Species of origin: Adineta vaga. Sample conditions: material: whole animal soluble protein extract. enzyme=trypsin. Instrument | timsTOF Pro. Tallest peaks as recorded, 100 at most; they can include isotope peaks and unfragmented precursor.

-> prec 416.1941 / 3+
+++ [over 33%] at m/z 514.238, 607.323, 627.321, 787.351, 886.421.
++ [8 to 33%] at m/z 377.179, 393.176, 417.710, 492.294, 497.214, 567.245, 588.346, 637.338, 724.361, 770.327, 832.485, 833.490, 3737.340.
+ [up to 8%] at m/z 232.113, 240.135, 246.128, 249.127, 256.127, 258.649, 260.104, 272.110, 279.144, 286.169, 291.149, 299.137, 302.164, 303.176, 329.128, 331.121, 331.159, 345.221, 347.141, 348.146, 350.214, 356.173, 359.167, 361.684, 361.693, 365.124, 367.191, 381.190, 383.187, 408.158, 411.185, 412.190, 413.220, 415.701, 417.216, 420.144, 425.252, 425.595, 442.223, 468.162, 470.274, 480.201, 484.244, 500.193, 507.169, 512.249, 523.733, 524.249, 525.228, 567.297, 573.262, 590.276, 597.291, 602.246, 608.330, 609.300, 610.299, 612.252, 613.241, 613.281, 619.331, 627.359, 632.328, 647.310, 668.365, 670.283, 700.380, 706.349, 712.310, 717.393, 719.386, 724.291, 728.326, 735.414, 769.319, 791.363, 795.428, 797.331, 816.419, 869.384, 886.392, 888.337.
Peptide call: LSC[Carbamidomethyl]VC[Carbamidomethyl]LHSDR
Conf.: high
Other candidates: none close
Mods: carbamidomethylation on C3 and carbamidomethylation on C5; Calculated monoisotopic mass: 1245.5594 Da; Explained intensity: 44%; Bonds covered: 7 of 9; Precursor neutral mass: 1245.560 Da; Order not fixed by the main ion series: S8-R10
Identified fragments: 787.35 is y6, 627.32 is y5, 886.42 is y7, 514.24 is y4, 377.18 is y3, 770.33 is y6-NH3, 567.25 is y9^2, 497.21 is y4-NH3, 523.73 is y8^2, 329.13 is internal SC[Carbamidomethyl]V-H2O, 359.17 is y3-H2O, 411.19 is internal C[Carbamidomethyl]LH, 347.14 is internal SC[Carbamidomethyl]V, 507.17 is internal SC[Carbamidomethyl]VC[Carbamidomethyl], 412.19 is internal C[Carbamidomethyl]LH M+1, 602.25 is b5-H2O